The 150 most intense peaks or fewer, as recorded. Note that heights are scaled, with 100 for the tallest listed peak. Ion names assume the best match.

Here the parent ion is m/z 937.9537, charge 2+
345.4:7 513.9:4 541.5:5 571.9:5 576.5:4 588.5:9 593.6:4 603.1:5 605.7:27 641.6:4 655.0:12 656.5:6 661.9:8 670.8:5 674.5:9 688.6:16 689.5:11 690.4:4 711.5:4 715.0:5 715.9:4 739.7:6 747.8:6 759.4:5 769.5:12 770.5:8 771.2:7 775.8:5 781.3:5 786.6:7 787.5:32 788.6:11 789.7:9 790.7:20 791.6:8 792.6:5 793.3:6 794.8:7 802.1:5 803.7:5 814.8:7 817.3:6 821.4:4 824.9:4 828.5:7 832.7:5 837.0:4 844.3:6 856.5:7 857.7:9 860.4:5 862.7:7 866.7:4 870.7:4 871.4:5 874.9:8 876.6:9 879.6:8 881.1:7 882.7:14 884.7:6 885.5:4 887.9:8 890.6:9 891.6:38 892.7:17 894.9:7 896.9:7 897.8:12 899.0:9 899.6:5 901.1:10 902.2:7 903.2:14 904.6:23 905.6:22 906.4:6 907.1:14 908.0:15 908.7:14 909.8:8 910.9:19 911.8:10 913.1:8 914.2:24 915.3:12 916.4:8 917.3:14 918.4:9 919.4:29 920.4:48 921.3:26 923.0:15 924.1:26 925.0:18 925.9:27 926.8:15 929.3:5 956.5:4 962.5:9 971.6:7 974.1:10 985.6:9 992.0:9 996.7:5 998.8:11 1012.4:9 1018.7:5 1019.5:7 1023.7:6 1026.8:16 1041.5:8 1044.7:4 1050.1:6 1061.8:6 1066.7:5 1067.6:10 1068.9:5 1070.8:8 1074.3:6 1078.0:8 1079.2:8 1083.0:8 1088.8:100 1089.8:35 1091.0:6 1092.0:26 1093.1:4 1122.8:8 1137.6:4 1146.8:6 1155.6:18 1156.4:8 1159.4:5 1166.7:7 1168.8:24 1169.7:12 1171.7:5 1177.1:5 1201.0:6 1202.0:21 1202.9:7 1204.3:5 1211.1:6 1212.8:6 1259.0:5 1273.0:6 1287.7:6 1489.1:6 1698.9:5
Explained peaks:
588.5  y5
904.6  y9
1088.8  y11
1202.0  y12
674.5  b7
787.5  b8
884.7  b9
971.6  b10
1287.7  b14
641.6  y6-H2O
656.5  b7-H2O
769.5  b8-H2O
866.7  b9-H2O
759.4  a8
770.5  b8-H2O 13C
788.6  b8 13C
1089.8  y11 13C
1202.9  y12 13C
Candidate sequences:
#1 DAAESEALPSSSAAAELQK - 0.90
Modifications: none | Mass error: +1.2 ppm | Cleavages seen: 5 of 18 | Species: Selaginella moellendorffii | Residues the ladder does not order: D1-A7, S11-A14, A15-K19

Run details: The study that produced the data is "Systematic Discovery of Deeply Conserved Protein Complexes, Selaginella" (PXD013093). The sample was obtained from Selaginella moellendorffii. Enzymatic digestion was performed using trypsin. Instrument for these spectra: Orbitrap Fusion Lumos. Fragment tolerance: 0.5 m/z.